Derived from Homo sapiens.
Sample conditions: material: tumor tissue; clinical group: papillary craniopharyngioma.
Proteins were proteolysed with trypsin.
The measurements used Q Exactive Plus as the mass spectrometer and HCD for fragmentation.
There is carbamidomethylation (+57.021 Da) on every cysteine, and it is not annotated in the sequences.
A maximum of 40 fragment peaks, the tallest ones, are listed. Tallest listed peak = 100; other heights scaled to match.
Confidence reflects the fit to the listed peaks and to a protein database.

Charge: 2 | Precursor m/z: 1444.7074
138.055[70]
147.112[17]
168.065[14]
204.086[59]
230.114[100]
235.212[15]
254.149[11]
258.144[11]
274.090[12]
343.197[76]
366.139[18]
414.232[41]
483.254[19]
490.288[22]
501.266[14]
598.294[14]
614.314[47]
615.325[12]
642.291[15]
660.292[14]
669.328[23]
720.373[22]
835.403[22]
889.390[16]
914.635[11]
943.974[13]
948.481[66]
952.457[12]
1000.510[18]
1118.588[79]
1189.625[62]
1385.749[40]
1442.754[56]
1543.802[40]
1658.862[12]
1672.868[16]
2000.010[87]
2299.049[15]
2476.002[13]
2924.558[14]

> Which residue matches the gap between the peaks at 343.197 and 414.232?
The difference is 71.035, which corresponds to alanine (A), residue mass 71.037.

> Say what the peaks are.
147.112 -> y1 | 490.288 -> y4 | 720.373 -> y6 | 835.403 -> y7 | 948.481 -> y8 | 1118.588 -> y10 | 1189.625 -> y11 | 1385.749 -> y13 | 1442.754 -> y14 | 1543.802 -> y15 | 1672.868 -> y16 | 2000.010 -> y19 | 1000.510 -> y19^2 | 230.114 -> b2 | 343.197 -> b3 | 414.232 -> b4 | 501.266 -> b5 | 889.390 -> b8 | 258.144 -> y2-H2O | 483.254 -> b5-H2O | 669.328 -> b6-H2O | 254.149 -> int(GPV)

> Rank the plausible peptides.
TQLASWSDPTEETGPVAGILDTETLEK (very high)

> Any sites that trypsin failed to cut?
The peptide contains none.

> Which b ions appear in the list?
b2, b3, b4, b5 and b8.

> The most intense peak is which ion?
The identity of the m/z 230.114 peak is b2: the first 2 residues (TQ), charge 1+.

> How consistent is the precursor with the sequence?
The computed m/z is 1444.7060; the error is therefore +1.0 ppm.